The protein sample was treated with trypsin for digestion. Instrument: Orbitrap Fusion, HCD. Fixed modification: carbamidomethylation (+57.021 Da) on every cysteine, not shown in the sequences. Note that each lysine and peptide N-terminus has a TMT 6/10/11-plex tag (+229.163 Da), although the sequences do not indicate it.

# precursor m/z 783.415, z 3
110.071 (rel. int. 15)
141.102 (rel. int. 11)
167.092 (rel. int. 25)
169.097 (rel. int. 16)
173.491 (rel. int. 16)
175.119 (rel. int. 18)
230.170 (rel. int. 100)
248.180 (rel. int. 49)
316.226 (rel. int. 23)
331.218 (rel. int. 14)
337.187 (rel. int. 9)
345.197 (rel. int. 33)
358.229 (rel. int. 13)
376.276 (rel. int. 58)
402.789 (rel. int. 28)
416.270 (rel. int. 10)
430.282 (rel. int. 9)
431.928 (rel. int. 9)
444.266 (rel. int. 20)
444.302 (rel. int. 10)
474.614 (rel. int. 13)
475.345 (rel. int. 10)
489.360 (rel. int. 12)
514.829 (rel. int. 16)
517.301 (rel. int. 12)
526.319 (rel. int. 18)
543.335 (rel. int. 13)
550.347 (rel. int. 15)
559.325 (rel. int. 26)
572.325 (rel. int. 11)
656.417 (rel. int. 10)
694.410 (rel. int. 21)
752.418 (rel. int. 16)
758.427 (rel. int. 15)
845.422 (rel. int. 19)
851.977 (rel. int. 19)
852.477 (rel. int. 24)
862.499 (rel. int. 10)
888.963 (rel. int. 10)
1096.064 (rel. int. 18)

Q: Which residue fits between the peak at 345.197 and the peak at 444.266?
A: Difference 99.069, in line with valine (V) (residue mass 99.068).

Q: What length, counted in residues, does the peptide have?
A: Its length is 17 residues.

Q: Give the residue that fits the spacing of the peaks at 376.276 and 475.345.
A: The gap amounts to 99.069; the matching residue is valine (V) at residue mass 99.068.

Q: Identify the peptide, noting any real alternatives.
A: DVQGTDASLDEELDRVK [99%]

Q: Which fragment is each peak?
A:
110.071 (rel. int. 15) none
141.102 (rel. int. 11) none
167.092 (rel. int. 25) none
169.097 (rel. int. 16) none
173.491 (rel. int. 16) none
175.119 (rel. int. 18) none
230.170 (rel. int. 100) tag ion
248.180 (rel. int. 49) none
316.226 (rel. int. 23) y3^2
331.218 (rel. int. 14) none
337.187 (rel. int. 9) none
345.197 (rel. int. 33) b1
358.229 (rel. int. 13) none
376.276 (rel. int. 58) y1
402.789 (rel. int. 28) none
416.270 (rel. int. 10) a2
430.282 (rel. int. 9) y5^2
431.928 (rel. int. 9) none
444.266 (rel. int. 20) b2
444.302 (rel. int. 10) none
474.614 (rel. int. 13) none
475.345 (rel. int. 10) y2
489.360 (rel. int. 12) none
514.829 (rel. int. 16) none
517.301 (rel. int. 12) none
526.319 (rel. int. 18) none
543.335 (rel. int. 13) none
550.347 (rel. int. 15) none
559.325 (rel. int. 26) y7^2
572.325 (rel. int. 11) b3
656.417 (rel. int. 10) none
694.410 (rel. int. 21) none
752.418 (rel. int. 16) y11^2
758.427 (rel. int. 15) none
845.422 (rel. int. 19) b6
851.977 (rel. int. 19) none
852.477 (rel. int. 24) none
862.499 (rel. int. 10) none
888.963 (rel. int. 10) y14^2
1096.064 (rel. int. 18) none

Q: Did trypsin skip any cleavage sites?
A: 1, after R15.

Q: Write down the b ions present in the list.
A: b1, b2, b3 and b6.